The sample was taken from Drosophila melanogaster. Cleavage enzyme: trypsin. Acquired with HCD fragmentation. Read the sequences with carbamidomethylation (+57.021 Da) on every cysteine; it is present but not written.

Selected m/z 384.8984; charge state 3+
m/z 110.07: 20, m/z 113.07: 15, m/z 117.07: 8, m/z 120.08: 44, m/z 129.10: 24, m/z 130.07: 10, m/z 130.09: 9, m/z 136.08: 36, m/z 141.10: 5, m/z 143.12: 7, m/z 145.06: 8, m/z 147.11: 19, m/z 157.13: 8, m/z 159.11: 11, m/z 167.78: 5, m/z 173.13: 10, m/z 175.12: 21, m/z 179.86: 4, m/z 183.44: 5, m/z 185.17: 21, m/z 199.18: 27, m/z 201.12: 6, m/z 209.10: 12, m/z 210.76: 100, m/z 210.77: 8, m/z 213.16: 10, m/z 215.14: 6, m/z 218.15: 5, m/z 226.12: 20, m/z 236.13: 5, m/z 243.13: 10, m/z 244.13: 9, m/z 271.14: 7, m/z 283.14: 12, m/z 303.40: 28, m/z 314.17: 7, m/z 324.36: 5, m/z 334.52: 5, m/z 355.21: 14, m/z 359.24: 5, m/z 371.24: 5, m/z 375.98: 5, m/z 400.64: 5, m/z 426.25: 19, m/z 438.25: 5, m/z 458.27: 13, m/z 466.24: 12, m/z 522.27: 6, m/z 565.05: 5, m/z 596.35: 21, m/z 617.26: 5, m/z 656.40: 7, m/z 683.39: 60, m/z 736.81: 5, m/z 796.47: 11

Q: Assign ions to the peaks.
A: 147.11 y1; 218.15 y2; 355.21 y3; 426.25 y4; 596.35 y6; 683.39 y7; 796.47 y8; 145.06 b2; 244.13 b3; 129.10 y1-H2O; 130.09 y1-NH3; 201.12 y2-NH3; 226.12 b3-H2O; 117.07 a2; 110.07 Imm-H

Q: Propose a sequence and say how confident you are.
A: GSVLLSGLAHAK
How sure: 99%

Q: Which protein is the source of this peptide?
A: RE37995p (mIF2, Q8MS23), residues 366 to 377.